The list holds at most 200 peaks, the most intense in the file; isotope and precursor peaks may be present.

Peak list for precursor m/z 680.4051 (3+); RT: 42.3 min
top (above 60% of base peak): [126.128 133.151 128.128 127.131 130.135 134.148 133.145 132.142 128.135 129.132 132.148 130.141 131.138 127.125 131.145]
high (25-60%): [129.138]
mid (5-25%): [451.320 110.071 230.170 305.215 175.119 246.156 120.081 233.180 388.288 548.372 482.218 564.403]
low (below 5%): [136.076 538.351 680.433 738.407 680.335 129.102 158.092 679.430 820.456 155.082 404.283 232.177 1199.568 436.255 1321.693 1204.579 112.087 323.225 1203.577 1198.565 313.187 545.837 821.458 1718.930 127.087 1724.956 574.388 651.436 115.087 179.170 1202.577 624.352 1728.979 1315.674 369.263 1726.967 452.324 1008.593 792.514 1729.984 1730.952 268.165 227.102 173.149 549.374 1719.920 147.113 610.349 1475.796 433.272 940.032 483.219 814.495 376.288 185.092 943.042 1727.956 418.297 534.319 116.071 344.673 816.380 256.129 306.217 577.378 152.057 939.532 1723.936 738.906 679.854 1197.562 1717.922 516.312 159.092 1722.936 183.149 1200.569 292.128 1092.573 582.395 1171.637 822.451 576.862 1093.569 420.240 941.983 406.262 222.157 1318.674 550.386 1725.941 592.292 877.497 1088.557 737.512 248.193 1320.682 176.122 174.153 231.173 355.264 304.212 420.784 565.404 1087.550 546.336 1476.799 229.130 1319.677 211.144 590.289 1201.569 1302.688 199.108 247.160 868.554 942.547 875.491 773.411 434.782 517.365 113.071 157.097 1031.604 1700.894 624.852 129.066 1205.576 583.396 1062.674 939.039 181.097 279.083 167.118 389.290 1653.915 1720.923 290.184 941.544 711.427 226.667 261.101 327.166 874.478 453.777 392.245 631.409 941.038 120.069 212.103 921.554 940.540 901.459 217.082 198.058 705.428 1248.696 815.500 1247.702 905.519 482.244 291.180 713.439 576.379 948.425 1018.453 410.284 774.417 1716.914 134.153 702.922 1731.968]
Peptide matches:
1) (tmtpro)-K(tmtpro)MYSEIDIK(tmtpro) - secure, 99%
PTMs: a TMTpro tag on the N-terminus, a TMTpro tag on K1 and a TMTpro tag on K9
Chemical formula: C74[13C]21H158N14[15N]6O25S
Theoretical neutral mass: 2038.1954 Da
Share of listed intensity explained: 82%
Backbone bonds with an ion: 7 of 8
Protein: 116 kDa U5 small nuclear ribonucleoprotein component (EFTUD2, Q15029)
Precursor neutral mass: 2038.193 Da
Stretches of unproven order: I6-D7
Labelled peaks: y1+ = 451.320, y2+ = 564.403, y4+ = 792.514, y5+ = 921.554, y6+ = 1008.593, y7+ = 1171.637, y8+ = 1302.688, b1+ = 737.512, b1++ = 369.263, b2+ = 868.554, b2++ = 434.782, b3+ = 1031.604, b3++ = 516.312, b5+ = 1247.702, b5++ = 624.352, b7+ = 1475.796, b7++ = 738.407, immonium Y = 136.076, tag ion = 305.215, tag reporter = 126.128, tag reporter = 127.125, tag reporter = 127.131, tag reporter = 128.128, tag reporter = 128.135, tag reporter = 129.132, tag reporter = 129.138, tag reporter = 130.135, tag reporter = 130.141, tag reporter = 131.138, tag reporter = 131.145, tag reporter = 132.142, tag reporter = 132.148, tag reporter = 133.145, tag reporter = 133.151, tag reporter = 134.148, tag reporter = 134.153, tag ion iso1 = 306.217, y1+ iso1 = 452.324, y2+ iso1 = 565.404, b5++ iso1 = 624.852, b7++ iso1 = 738.906, b5+ iso1 = 1248.696, b7+ iso1 = 1476.799

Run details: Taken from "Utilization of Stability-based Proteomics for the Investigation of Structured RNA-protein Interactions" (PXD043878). Source organism: Homo sapiens. Sample conditions: strain: LNCaP; material: nuclear lysate. The sample was digested using trypsin. The measurements used Orbitrap Exploris 480 as the mass spectrometer and HCD for fragmentation.